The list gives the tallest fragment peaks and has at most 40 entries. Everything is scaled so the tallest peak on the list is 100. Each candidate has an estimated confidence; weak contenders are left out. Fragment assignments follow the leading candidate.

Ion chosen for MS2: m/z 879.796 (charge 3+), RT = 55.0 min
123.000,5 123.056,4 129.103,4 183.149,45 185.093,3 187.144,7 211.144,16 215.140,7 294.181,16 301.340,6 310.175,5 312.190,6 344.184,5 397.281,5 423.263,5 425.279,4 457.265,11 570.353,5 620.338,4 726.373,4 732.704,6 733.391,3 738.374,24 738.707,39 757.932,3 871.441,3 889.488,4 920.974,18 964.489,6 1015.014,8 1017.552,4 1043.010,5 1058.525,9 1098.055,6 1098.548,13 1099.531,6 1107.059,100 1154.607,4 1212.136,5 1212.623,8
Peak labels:
- y8, 889.488
- y9 +Q, 1017.552
- y10 +H, 1154.607
- y16(2+), 920.974
- y17(2+) +S, 964.489
- y18(2+) +T, 1015.014
- y19(2+) +S, 1058.525
- y20(2+) +P, 1107.059
- y22(2+) +PI, 1212.136
- b2 +LT, 215.140
- b3 +P, 312.190
- b4 +I, 425.279
- y1-H2O, 129.103
- y20-H2O(2+), 1098.055
- y20-NH3(2+), 1098.548
- b3-H2O, 294.181
- a2, 187.144
- a4, 397.281
- internal PI-CO, 183.149
- internal PS, 185.093
- internal PI, 211.144
Potential peptides: {"LTPIPSTSPNLQAYHQGNTQVSRK": "probable"}
Elemental formula: C114H185N35O37
Matched intensity: 66%
Backbone bonds with an ion: 10 of 23
Source protein: Exopolyphosphatase PRUNE1 (Prune1, Q8BIW1)
Observed mass: 2636.366 Da
Stretches of unproven order: L1-T2, P9-Y14, G17-K24

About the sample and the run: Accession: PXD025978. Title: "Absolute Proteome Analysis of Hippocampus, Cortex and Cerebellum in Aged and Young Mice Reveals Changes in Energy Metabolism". The sample was obtained from Mus musculus. Conditions of this sample: strain: C57BL/10J; extract: SDS lysate, MED FASP LysC and trypsin digest. Proteins were digested with trypsin. Spectra were acquired by HCD fragmentation; the instrument was Q Exactive HF.